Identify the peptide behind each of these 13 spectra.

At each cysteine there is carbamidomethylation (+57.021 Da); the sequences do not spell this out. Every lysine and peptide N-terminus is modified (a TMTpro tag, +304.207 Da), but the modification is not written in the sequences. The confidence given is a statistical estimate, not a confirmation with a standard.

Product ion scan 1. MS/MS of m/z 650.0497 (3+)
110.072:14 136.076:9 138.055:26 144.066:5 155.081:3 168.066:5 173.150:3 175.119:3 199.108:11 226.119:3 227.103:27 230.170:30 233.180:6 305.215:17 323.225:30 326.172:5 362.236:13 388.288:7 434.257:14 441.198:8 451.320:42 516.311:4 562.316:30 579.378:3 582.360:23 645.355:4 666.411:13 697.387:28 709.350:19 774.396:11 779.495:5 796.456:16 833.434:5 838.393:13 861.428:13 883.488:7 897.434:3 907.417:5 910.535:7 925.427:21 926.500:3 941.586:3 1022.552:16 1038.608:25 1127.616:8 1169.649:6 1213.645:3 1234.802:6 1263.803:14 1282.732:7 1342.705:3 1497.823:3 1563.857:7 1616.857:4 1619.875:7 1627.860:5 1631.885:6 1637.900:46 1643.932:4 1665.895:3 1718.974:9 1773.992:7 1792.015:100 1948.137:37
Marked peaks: 451.320 [y1 +K], 579.378 [y2 +Q], 666.411 [y3 +S], 779.495 [y4 +L], 910.535 [y5 +M], 362.236 [b1 +G], 1038.608 [b4 +KED], 1169.649 [b5 +M], 1282.732 [b6 +L], 1497.823 [b8 +SQ], 1948.137 [parent], 305.215 [whole tag]
Peptide matches: {"GKEDMLSQK": "90%"}
Bond coverage: 6 of 8; Protein: Alpha-actinin-3 (LOC103058086, A0A9F2WJ77); Residues: 420-428; Observed mass: 1947.127 Da; Residues the ladder does not order: K2-D4

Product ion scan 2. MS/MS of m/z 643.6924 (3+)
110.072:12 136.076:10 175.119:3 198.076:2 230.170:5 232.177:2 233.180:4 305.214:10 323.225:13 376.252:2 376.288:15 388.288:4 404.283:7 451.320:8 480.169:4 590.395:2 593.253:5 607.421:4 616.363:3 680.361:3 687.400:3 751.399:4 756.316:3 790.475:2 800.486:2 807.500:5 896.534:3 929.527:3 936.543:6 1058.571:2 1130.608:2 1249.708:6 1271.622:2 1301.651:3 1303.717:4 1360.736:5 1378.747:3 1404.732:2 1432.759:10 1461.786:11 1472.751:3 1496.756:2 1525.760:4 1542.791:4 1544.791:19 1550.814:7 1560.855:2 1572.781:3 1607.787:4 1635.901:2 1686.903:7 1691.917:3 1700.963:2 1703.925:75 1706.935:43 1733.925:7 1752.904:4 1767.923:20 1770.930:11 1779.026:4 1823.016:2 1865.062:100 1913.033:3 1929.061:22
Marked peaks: 451.320 [y1 +K], 607.421 [y2 +R], 807.500 [y4 +AE], 936.543 [y5 +E], 1249.708 [y8 +ALE], 1378.747 [y9 +E], 404.283 [b1 +V], 680.361 [b3 +M(ox)E], 751.399 [b4 +A], 590.395 [y2-NH3], 790.475 [y4-NH3], 1360.736 [y9-H2O], 1461.786 [y10-CH4SO], 616.363 [b3-CH4SO], 687.400 [b4-CH4SO], 800.486 [b5-CH4SO], 929.527 [b6-CH4SO], 1058.571 [b7-CH4SO], 376.288 [a1], 1929.061 [parent], 305.214 [whole tag]
Peptide matches: {"VM(ox)EALEEAERK": "90%"}
Bond coverage: 8 of 10; Protein: 2-oxoisovalerate dehydrogenase subunit alpha (BCKDHA, A0A9F2RD76); Residues: 399-409; Observed mass: 1928.055 Da; Residues the ladder does not order: L5-E6, A8-E9

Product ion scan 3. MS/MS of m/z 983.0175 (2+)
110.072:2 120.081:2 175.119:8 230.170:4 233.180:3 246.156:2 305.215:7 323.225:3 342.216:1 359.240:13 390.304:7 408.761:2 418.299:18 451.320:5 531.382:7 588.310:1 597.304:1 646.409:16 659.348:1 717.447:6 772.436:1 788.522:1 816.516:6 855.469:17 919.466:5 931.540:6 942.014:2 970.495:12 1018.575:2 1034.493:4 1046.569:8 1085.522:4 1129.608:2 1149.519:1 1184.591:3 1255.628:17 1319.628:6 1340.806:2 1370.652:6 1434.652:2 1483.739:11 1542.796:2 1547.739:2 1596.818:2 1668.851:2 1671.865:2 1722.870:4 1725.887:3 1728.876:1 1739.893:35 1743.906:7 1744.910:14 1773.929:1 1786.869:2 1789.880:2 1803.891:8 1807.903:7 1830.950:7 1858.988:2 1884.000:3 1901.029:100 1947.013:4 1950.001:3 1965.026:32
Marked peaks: 175.119 [y1 +R], 246.156 [y2 +A], 359.240 [y3 +I], 588.310 [y5 +ND], 659.348 [y6 +A], 772.436 [y7 +L], 919.466 [y8 +M(ox)], 1034.493 [y9 +D], 1149.519 [y10 +D], 1319.628 [y12 +AV], 1434.652 [y13 +D], 1547.739 [y14 +L], 418.299 [b1 +L], 531.382 [b2 +L], 646.409 [b3 +D], 717.447 [b4 +A], 816.516 [b5 +V], 931.540 [b6 +D], 1046.569 [b7 +D], 342.216 [y3-NH3], 855.469 [y8-CH4SO], 970.495 [y9-CH4SO], 1085.522 [y10-CH4SO], 1184.591 [y11-CH4SO], 1255.628 [y12-CH4SO], 1370.652 [y13-CH4SO], 1483.739 [y14-CH4SO], 1129.608 [b8-CH4SO], 1542.796 [b12-CH4SO], 390.304 [a1], 788.522 [a5], 1018.575 [a7], 1965.026 [parent], 305.215 [whole tag]
Peptide matches: {"LLDAVDDM(ox)LANDIAR": "99%"}
Bond coverage: 13 of 14; Protein: EH domain-containing protein 1 (LOC103063843, A0A9F2R9T6); Residues: 242-256; Observed mass: 1964.020 Da; Residues the ladder does not order: N11-D12

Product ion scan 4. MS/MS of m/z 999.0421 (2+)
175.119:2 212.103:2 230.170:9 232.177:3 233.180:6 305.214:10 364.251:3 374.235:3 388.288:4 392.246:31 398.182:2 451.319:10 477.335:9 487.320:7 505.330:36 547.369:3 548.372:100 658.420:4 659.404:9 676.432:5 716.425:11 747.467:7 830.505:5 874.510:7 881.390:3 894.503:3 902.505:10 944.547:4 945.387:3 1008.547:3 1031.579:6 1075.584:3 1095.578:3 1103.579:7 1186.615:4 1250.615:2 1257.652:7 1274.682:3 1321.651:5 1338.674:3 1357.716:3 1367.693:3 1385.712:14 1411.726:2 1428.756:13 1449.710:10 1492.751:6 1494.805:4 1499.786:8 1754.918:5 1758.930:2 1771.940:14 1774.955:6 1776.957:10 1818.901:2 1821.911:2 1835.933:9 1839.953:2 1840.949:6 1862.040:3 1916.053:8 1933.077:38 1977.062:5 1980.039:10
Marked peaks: 451.319 [y1 +K], 548.372 [y2 +P], 676.432 [y3 +Q], 747.467 [y4 +A], 894.503 [y5 +M(ox)], 1008.547 [y6 +N], 1095.578 [y7 +S], 1492.751 [y10 +PNW], 392.246 [b1 +S], 505.330 [b2 +L], 716.425 [b4 +PN], 902.505 [b5 +W], 1103.579 [b7 +SN], 1250.615 [b8 +M(ox)], 1321.651 [b9 +A], 1449.710 [b10 +Q], 658.420 [y3-H2O], 659.404 [y3-NH3], 830.505 [y5-CH4SO], 944.547 [y6-CH4SO], 1031.579 [y7-CH4SO], 1428.756 [y10-CH4SO], 487.320 [b2-H2O], 1186.615 [b8-CH4SO], 1257.652 [b9-CH4SO], 1385.712 [b10-CH4SO], 364.251 [a1], 477.335 [a2], 874.510 [a5], 1075.584 [a7], 212.103 [internal-PN], 398.182 [internal-PNW], 305.214 [whole tag]
Peptide matches: {"SLPNWSNM(ox)AQPK": "99%"}
Bond coverage: 10 of 11; Protein: Exocyst complex component Sec8 (EXOC4, A0A9F3QSJ1); Residues: 122-133; Observed mass: 1996.070 Da; Residues the ladder does not order: P3-N4

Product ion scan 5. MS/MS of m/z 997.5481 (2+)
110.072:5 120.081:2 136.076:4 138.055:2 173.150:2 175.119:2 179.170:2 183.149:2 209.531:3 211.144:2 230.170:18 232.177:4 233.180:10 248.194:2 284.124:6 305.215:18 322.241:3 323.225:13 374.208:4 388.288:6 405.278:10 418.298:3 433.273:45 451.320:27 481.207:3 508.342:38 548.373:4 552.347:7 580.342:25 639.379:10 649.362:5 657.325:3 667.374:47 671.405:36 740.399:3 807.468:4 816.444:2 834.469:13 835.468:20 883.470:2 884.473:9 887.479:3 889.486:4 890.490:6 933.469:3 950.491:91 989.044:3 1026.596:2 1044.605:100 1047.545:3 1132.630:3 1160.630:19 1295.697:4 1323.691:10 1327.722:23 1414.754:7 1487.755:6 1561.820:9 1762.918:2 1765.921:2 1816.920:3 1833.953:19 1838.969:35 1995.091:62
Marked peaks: 451.320 [y1 +K], 508.342 [y2 +G], 671.405 [y3 +Y], 834.469 [y4 +Y], 1044.605 [y6 +PL], 1327.722 [y9 +PAD], 1414.754 [y10 +S], 1561.820 [y11 +F], 433.273 [b1 +Q], 580.342 [b2 +F], 667.374 [b3 +S], 835.468 [b5 +PA], 950.491 [b6 +D], 1047.545 [b7 +P], 1160.630 [b8 +L], 1323.691 [b9 +Y], 649.362 [b3-H2O], 933.469 [b6-NH3], 405.278 [a1], 552.347 [a2], 639.379 [a3], 807.468 [a5], 1132.630 [a8], 1295.697 [a9], 183.149 [internal-PL-CO], 211.144 [internal-PL], 284.124 [internal-PAD], 374.208 [internal-PLY], 657.325 [internal-PADPLY], 120.081 [imm. F], 136.076 [imm. Y], 305.215 [whole tag]
Peptide matches: {"QFSPADPLYYGK": "99%"}
Bond coverage: 10 of 11; Protein: von Willebrand factor A domain-containing protein 8 (VWA8, A0A9F2NQF7); Residues: 1303-1314; Observed mass: 1993.082 Da; Residues the ladder does not order: P4-A5

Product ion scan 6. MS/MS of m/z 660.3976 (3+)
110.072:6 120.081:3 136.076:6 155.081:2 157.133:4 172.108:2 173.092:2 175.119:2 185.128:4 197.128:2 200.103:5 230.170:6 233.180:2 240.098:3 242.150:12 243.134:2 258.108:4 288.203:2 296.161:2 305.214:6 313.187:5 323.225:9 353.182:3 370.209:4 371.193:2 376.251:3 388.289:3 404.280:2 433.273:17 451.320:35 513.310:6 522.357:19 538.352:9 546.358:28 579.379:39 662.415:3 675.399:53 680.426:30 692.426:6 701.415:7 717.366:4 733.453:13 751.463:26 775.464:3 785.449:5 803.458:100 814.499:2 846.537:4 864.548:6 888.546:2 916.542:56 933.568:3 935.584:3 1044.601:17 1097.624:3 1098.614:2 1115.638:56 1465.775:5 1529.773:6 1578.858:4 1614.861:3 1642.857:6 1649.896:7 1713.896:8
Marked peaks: 451.320 [y1 +K], 522.357 [y2 +A], 579.379 [y3 +G], 680.426 [y4 +T], 751.463 [y5 +A], 864.548 [y6 +I], 935.584 [y7 +A], 433.273 [b1 +Q], 546.358 [b2 +L], 675.399 [b3 +E], 803.458 [b4 +Q], 916.542 [b5 +L], 1044.601 [b6 +Q], 1115.638 [b7 +A], 662.415 [y4-H2O], 733.453 [y5-H2O], 846.537 [y6-H2O], 785.449 [b4-H2O], 1097.624 [b7-H2O], 1098.614 [b7-NH3], 775.464 [a4], 888.546 [a5], 155.081 [internal-AT-H2O], 157.133 [internal-AI-CO], 172.108 [internal-QA-CO], 173.092 [internal-AT], 185.128 [internal-AI], 200.103 [internal-QA], 240.098 [internal-EQ-H2O], 242.150 [internal-QL], 243.134 [internal-LE], 258.108 [internal-EQ], 313.187 [internal-LQA], 353.182 [internal-LEQ-H2O], 370.209 [internal-QLQ], 371.193 [internal-LEQ], 305.214 [whole tag]
Peptide matches: {"QLEQLQAIATGAK": "99%"}
Bond coverage: 12 of 12; Protein: Laminin subunit alpha-4 (LAMA4, A0A9F2R0Q6); Residues: 730-742; Observed mass: 1978.171 Da; Residues the ladder does not order: none

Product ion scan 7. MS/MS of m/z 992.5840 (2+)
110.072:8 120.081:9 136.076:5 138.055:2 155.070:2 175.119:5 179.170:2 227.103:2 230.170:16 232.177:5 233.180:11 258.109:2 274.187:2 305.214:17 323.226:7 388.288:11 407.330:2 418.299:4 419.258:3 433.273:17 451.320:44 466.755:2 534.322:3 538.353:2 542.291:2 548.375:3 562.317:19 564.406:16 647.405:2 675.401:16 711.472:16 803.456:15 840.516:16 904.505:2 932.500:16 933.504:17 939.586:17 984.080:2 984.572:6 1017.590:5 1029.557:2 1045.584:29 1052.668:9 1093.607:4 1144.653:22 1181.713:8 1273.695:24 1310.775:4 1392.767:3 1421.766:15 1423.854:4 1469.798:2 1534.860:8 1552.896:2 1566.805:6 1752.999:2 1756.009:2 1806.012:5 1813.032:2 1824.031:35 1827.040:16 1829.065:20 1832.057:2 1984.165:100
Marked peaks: 451.320 [y1 +K], 564.406 [y2 +L], 711.472 [y3 +F], 840.516 [y4 +E], 939.586 [y5 +V], 1052.668 [y6 +I], 1181.713 [y7 +E], 433.273 [b1 +Q], 562.317 [b2 +E], 675.401 [b3 +L], 803.456 [b4 +Q], 932.500 [b5 +E], 1045.584 [b6 +I], 1144.653 [b7 +V], 1273.695 [b8 +E], 1534.860 [y10-NH3], 534.322 [a2], 647.405 [a3], 904.505 [a5], 1017.590 [a6], 984.080 [parent-NH3 2+], 1984.165 [parent], 258.109 [internal-QE], 120.081 [imm. F], 305.214 [whole tag], 933.504 [b5 13C]
Peptide matches: {"QELQEIVEFLK": "99%"}
Bond coverage: 10 of 10; Protein: ATP-dependent zinc metalloprotease YME1L1 (YME1L1, A0A9F2NGF7); Residues: 298-308; Observed mass: 1983.153 Da; Residues the ladder does not order: none

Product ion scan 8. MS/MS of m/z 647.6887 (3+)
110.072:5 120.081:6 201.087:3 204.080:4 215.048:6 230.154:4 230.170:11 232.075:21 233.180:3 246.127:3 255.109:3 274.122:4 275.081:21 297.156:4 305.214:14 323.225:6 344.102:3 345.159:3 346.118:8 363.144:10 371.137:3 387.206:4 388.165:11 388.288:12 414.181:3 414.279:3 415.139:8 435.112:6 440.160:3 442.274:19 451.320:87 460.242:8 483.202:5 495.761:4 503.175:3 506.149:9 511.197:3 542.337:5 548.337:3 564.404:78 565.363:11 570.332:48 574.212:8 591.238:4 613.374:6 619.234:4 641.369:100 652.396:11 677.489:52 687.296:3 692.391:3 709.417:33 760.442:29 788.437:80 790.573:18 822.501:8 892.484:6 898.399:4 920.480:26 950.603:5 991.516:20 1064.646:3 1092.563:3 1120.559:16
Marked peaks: 451.320 [y1 +K], 565.363 [y2 +N], 652.396 [y3 +S], 709.417 [y4 +G], 822.501 [y5 +L], 442.274 [b1 +H], 570.332 [b2 +Q], 641.369 [b3 +A], 788.437 [b4 +F], 460.242 [b5 2+ +M], 495.761 [b6 2+ +A], 548.337 [y2-NH3], 692.391 [y4-NH3], 414.279 [a1], 542.337 [a2], 613.374 [a3], 760.442 [a4], 201.087 [internal-AE], 110.072 [imm. H], 120.081 [imm. F], 305.214 [whole tag]
Peptide matches: {"HQAFMAELGSNK": "99%"}
Bond coverage: 11 of 11; Protein: Spectrin beta chain (LOC103066834, A0A9F2N7W4); Residues: 1316-1327; Observed mass: 1940.044 Da; Residues the ladder does not order: none

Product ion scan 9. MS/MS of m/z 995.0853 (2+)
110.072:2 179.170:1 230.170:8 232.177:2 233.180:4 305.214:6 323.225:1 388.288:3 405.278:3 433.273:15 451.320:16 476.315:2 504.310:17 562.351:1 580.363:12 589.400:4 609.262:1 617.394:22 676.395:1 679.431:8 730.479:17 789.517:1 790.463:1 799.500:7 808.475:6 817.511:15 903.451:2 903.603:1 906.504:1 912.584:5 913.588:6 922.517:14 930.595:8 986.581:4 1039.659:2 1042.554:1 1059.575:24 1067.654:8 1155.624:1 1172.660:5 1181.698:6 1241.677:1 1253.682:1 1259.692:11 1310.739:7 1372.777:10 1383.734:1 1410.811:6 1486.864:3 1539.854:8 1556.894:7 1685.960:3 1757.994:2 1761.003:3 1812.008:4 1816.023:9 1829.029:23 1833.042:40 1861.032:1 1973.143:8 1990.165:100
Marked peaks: 451.320 [y1 +K], 580.363 [y2 +E], 679.431 [y3 +V], 808.475 [y4 +E], 922.517 [y5 +N], 1059.575 [y6 +H], 1172.660 [y7 +I], 1259.692 [y8 +S], 1372.777 [y9 +L], 1556.894 [y11 +AI], 433.273 [b1 +Q], 504.310 [b2 +A], 617.394 [b3 +I], 730.479 [b4 +L], 817.511 [b5 +S], 930.595 [b6 +I], 1067.654 [b7 +H], 1181.698 [b8 +N], 1310.739 [b9 +E], 562.351 [y2-H2O], 790.463 [y4-H2O], 1042.554 [y6-NH3], 1155.624 [y7-NH3], 1241.677 [y8-H2O], 799.500 [b5-H2O], 912.584 [b6-H2O], 405.278 [a1], 476.315 [a2], 589.400 [a3], 789.517 [a5], 1039.659 [a7], 986.581 [parent-NH3 2+], 110.072 [imm. H], 305.214 [whole tag]
Peptide matches: {"QAILSIHNEVEK": "99%"}
Bond coverage: 11 of 11; Protein: Alpha-actinin-2 (LOC103049266, A0A9F2WJN7); Residues: 501-512; Observed mass: 1988.156 Da; Residues the ladder does not order: none

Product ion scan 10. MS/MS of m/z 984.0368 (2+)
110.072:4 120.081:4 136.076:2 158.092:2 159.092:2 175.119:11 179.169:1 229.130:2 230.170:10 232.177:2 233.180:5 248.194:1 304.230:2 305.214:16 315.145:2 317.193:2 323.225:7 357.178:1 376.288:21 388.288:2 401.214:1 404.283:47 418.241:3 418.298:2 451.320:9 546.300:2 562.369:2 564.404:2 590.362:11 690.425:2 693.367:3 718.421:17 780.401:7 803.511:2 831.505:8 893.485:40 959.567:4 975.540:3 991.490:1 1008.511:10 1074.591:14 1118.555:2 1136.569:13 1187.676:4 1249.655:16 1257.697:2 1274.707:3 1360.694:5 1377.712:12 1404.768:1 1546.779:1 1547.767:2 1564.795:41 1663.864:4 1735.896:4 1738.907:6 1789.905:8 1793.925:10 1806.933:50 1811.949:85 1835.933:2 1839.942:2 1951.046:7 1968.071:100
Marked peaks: 175.119 [y1 +R], 317.193 [y3 +AA], 418.241 [y4 +T], 546.300 [y5 +Q], 693.367 [y6 +F], 780.401 [y7 +S], 893.485 [y8 +L], 1008.511 [y9 +D], 1136.569 [y10 +Q], 1249.655 [y11 +L], 1377.712 [y12 +Q], 404.283 [b1 +V], 590.362 [b2 +W], 718.421 [b3 +Q], 831.505 [b4 +L], 959.567 [b5 +Q], 1074.591 [b6 +D], 1187.676 [b7 +L], 1274.707 [b8 +S], 158.092 [y1-NH3], 229.130 [y2-NH3], 401.214 [y4-NH3], 991.490 [y9-NH3], 1118.555 [y10-H2O], 1360.694 [y12-NH3], 1546.779 [y13-NH3], 376.288 [a1], 562.369 [a2], 690.425 [a3], 803.511 [a4], 315.145 [internal-WQ], 357.178 [internal-LQD], 120.081 [imm. F], 159.092 [imm. W], 305.214 [whole tag]
Peptide matches: {"VWQLQDLSFQTAAR": "99%"}
Bond coverage: 12 of 13; Protein: UDP-glucose ceramide glucosyltransferase-like 1 (UGGT1, A0A9F2N2D3); Residues: 297-310; Observed mass: 1966.059 Da; Residues the ladder does not order: none

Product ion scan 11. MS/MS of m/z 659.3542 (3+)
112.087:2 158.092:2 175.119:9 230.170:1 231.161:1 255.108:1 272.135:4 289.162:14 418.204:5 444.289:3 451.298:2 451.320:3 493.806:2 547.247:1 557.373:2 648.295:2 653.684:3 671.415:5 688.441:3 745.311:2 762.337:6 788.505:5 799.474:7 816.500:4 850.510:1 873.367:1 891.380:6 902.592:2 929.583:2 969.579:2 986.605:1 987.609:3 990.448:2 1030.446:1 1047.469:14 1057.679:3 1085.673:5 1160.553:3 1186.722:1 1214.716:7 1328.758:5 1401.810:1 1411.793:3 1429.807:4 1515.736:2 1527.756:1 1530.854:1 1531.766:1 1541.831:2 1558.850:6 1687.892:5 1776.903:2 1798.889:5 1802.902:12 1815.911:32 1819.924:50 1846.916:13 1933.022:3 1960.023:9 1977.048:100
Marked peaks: 175.119 [y1 +R], 289.162 [y2 +N], 418.204 [y3 +E], 547.247 [y4 +E], 648.295 [y5 +T], 762.337 [y6 +N], 891.380 [y7 +E], 990.448 [y8 +V], 1047.469 [y9 +G], 1160.553 [y10 +I], 1515.736 [y13 +LNQ], 231.161 [b1 2+ +R], 688.441 [b3 +LN], 816.500 [b4 +Q], 929.583 [b5 +I], 986.605 [b6 +G], 493.806 [b6 2+], 1085.673 [b7 +V], 1214.716 [b8 +E], 1328.758 [b9 +N], 1429.807 [b10 +T], 1558.850 [b11 +E], 1687.892 [b12 +E], 158.092 [y1-NH3], 272.135 [y2-NH3], 745.311 [y6-NH3], 873.367 [y7-H2O], 1030.446 [y9-NH3], 557.373 [b2-NH3], 671.415 [b3-NH3], 799.474 [b4-NH3], 969.579 [b6-NH3], 1411.793 [b10-H2O], 1541.831 [b11-NH3], 788.505 [a4], 1057.679 [a7], 1186.722 [a8], 1401.810 [a10], 1530.854 [a11], 653.684 [parent-NH3 3+], 112.087 [imm. R-NH3]
Peptide matches: {"RLNQIGVENTEENR": "99%"}
Bond coverage: 12 of 13; Protein: Fructose-bisphosphate aldolase (ALDOC, A0A9F2RCU9); Residues: 52-65; Observed mass: 1975.041 Da; Residues the ladder does not order: L2-N3

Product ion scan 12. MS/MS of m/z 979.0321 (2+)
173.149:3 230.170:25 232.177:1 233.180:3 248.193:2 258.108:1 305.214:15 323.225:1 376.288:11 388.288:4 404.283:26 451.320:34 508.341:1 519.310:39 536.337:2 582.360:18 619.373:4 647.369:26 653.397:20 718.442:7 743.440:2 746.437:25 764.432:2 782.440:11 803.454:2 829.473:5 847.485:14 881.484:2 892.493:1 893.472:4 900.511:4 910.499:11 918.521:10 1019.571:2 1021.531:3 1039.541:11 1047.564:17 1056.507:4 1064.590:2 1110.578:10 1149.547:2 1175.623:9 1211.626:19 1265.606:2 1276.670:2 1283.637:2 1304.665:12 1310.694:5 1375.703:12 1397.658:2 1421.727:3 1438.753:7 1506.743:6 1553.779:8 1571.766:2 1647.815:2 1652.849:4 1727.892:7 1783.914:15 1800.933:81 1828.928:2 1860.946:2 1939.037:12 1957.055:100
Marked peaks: 451.320 [y1 +K], 582.360 [y2 +M], 653.397 [y3 +A], 782.440 [y4 +E], 910.499 [y5 +Q], 1039.541 [y6 +E], 1110.578 [y7 +A], 1211.626 [y8 +T], 1310.694 [y9 +V], 1438.753 [y10 +Q], 1553.779 [y11 +D], 404.283 [b1 +V], 519.310 [b2 +D], 647.369 [b3 +Q], 746.437 [b4 +V], 847.485 [b5 +T], 918.521 [b6 +A], 1047.564 [b7 +E], 1175.623 [b8 +Q], 1304.665 [b9 +E], 1375.703 [b10 +A], 1506.743 [b11 +M], 764.432 [y4-H2O], 892.493 [y5-H2O], 893.472 [y5-NH3], 1021.531 [y6-H2O], 1421.727 [y10-NH3], 829.473 [b5-H2O], 900.511 [b6-H2O], 376.288 [a1], 619.373 [a3], 718.442 [a4], 1019.571 [a7], 1276.670 [a9], 1957.055 [parent], 258.108 [internal-EQ], 305.214 [whole tag]
Peptide matches: {"VDQVTAEQEAMK": "99%"}
Bond coverage: 11 of 11; Protein: Synaptopodin-2 (SYNPO2, A0A9F2R280); Residues: 497-508; Observed mass: 1956.050 Da; Residues the ladder does not order: none

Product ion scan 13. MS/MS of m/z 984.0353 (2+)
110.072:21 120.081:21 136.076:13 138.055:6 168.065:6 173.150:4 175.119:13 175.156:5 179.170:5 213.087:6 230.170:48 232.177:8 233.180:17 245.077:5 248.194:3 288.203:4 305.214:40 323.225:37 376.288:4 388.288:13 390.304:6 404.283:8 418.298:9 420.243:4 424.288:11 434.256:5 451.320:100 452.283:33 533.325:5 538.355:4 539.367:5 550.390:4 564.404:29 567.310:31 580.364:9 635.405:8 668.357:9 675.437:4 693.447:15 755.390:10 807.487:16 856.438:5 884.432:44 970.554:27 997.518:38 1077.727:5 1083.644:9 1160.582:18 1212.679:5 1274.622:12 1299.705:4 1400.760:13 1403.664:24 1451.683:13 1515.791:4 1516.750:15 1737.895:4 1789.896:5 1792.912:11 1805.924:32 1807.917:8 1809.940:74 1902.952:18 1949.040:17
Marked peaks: 451.320 [y1 +K], 564.404 [y2 +L], 693.447 [y3 +E], 807.487 [y4 +N], 970.554 [y5 +Y], 1083.644 [y6 +I], 1212.679 [y7 +E], 1299.705 [y8 +S], 1400.760 [y9 +T], 1515.791 [y10 +D], 452.283 [b1 +F], 567.310 [b2 +D], 668.357 [b3 +T], 755.390 [b4 +S], 884.432 [b5 +E], 997.518 [b6 +I], 1160.582 [b7 +Y], 1274.622 [b8 +N], 1403.664 [b9 +E], 1516.750 [b10 +L], 675.437 [y3-H2O], 424.288 [a1], 856.438 [a5], 120.081 [imm. F], 136.076 [imm. Y], 305.214 [whole tag]
Peptide matches: {"FDTSEIYNELK": "99%"}
Bond coverage: 10 of 10; Protein: Tripeptidyl-peptidase 2 (TPP2, A0A9F2NHE5); Residues: 1047-1057; Observed mass: 1966.056 Da; Residues the ladder does not order: none

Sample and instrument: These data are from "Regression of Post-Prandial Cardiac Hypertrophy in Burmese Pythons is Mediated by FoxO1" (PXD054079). In terms of species, the sample is from Python bivittatus. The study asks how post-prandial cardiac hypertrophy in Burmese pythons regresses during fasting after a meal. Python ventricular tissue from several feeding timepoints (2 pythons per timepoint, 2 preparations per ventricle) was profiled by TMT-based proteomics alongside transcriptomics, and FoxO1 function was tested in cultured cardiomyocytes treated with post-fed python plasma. For digestion, trypsin was used. Run on Q Exactive HF-X. Fragment peaks have been charge-reduced to 1+ wherever their charge could be determined.